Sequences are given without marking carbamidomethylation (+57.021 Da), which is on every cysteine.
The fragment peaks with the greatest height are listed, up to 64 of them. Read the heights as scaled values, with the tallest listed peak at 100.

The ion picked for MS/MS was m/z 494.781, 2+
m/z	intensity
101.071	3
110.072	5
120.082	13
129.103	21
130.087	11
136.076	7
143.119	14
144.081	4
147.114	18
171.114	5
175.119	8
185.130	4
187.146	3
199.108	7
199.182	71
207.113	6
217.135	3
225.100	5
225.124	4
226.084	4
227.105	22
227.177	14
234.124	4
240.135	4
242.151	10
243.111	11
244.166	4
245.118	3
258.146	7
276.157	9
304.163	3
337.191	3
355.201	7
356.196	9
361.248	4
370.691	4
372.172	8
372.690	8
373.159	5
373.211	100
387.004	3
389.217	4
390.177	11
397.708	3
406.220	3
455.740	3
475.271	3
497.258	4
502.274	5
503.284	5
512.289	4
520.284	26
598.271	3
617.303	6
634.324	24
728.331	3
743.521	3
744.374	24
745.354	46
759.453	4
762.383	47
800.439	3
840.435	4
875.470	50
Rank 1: ILQNFPEK (0.99)
Modified residues: none | Chemical formula: C46H73N11O13 | Calculated mass: 987.5389 Da | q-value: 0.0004
Peak assignments:
- y1, 147.11
- y2, 276.16
- y3, 373.21
- y4, 520.28
- y5, 634.32
- y6, 762.38
- y7, 875.47
- b2, 227.18
- y1-H2O, 129.10
- y1-NH3, 130.09
- y2-H2O, 258.15
- y3-H2O, 355.20
- y4-H2O, 502.27
- y5-NH3, 617.30
- y6-H2O, 744.37
- y6-NH3, 745.35
- y6-H2O++, 372.69
- a2, 199.18
- internal PE-CO, 199.11
- internal PE, 227.11
- internal LQ, 242.15
- internal QN, 243.11
- internal LQN, 356.20
- internal QNF, 390.18
- imm Q, 101.07
- imm F, 120.08

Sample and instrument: Proteins were digested with trypsin. The fragmentation method was HCD, and the measurements were made on Orbitrap Fusion Lumos.